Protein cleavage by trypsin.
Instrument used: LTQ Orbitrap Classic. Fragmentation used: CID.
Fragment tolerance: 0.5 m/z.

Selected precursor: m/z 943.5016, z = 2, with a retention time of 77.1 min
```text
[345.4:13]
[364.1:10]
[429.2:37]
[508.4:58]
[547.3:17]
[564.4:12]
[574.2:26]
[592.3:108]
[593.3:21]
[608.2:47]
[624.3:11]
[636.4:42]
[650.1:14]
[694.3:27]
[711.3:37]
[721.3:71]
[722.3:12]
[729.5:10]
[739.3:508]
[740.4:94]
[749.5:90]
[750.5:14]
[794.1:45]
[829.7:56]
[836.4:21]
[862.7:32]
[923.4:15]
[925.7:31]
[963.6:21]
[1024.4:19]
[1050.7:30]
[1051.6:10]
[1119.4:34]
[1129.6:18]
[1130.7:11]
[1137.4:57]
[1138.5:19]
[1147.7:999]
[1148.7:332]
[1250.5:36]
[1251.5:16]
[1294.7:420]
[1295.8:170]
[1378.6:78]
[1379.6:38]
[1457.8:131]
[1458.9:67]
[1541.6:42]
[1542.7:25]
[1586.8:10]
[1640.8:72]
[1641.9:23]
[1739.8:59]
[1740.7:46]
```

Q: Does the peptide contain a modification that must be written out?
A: No.

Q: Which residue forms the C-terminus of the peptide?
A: K, lysine.

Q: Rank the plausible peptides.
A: DLAEYFPSTILQYVVK
Confidence: near certain

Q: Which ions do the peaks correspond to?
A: b4+ (429.2), y4+ (508.4), b5-H2O+ (574.2), b5+ (592.3), b5+ isotope (593.3), y5+ (636.4), a6+ (711.3), b6-H2O+ (721.3), b6-H2O+ isotope (722.3), b6+ (739.3), b6+ isotope (740.4), y6+ (749.5), y6+ isotope (750.5), y13++ (794.1), y14++ (829.7), b7+ (836.4), y7+ (862.7), b8+ (923.4), y8+ (963.6), b9+ (1024.4), y9+ (1050.7), y9+ isotope (1051.6), b10-H2O+ (1119.4), b10+ (1137.4), b10+ isotope (1138.5), y10+ (1147.7), y10+ isotope (1148.7), b11+ (1250.5), b11+ isotope (1251.5), y11+ (1294.7), y11+ isotope (1295.8), b12+ (1378.6), b12+ isotope (1379.6), y12+ (1457.8), y12+ isotope (1458.9), b13+ (1541.6), b13+ isotope (1542.7), b15+ (1739.8), b15+ isotope (1740.7)

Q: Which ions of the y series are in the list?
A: y4, y5, y6, y7, y8, y9, y10, y11, y12, y13 and y14.

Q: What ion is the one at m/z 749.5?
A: m/z 749.5 is due to y6+, that is, the last 6 residues (LQYVVK), charge 1+.

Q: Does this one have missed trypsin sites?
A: No.